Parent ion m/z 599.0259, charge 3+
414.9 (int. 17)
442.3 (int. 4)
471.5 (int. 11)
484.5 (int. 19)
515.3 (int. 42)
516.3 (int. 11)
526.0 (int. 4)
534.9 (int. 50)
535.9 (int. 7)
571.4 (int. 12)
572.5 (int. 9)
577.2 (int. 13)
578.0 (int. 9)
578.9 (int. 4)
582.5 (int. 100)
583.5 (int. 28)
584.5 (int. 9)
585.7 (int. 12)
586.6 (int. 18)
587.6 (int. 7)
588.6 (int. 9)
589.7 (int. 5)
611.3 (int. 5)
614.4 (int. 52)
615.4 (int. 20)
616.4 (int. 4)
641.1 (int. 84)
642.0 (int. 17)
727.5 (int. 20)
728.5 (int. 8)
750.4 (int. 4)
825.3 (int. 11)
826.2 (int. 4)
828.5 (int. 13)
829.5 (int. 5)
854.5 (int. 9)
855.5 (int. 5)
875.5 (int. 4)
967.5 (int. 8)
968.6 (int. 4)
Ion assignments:
* 515.3 = y(5)
* 614.4 = y(6) +V
* 727.5 = y(7) +L
* 828.5 = y(8) +T
* 414.9 = y(8)²⁺
* 471.5 = y(9)²⁺ +I
* 442.3 = b(4)
* 571.4 = b(5) +E
* 854.5 = b(8) +PGE
* 967.5 = b(9) +I
* 484.5 = b(9)²⁺
* 534.9 = b(10)²⁺ +T
* 641.1 = b(12)²⁺ +LV
* 582.5 = b(11)-H2O²⁺
* 825.3 = b(16)²⁺ or y(16)-H2O²⁺
* 516.3 = y(5) isotope
* 615.4 = y(6) isotope
* 728.5 = y(7) isotope
* 829.5 = y(8) isotope
* 855.5 = b(8) isotope
* 968.6 = b(9) isotope
Top hit: KTVIEPGEITLVPTGIK
Probability: 99%
Calculated monoisotopic mass: 1794.0503 Da
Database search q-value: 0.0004

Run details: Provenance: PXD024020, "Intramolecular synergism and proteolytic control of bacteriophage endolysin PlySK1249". Organisms in this study: Streptococcus agalactiae FSL S3-026 and Streptococcus dysgalactiae subsp. equisimilis SK1249. Protein cleavage by trypsin. MS2 resolution: low (0.5 m/z tolerance).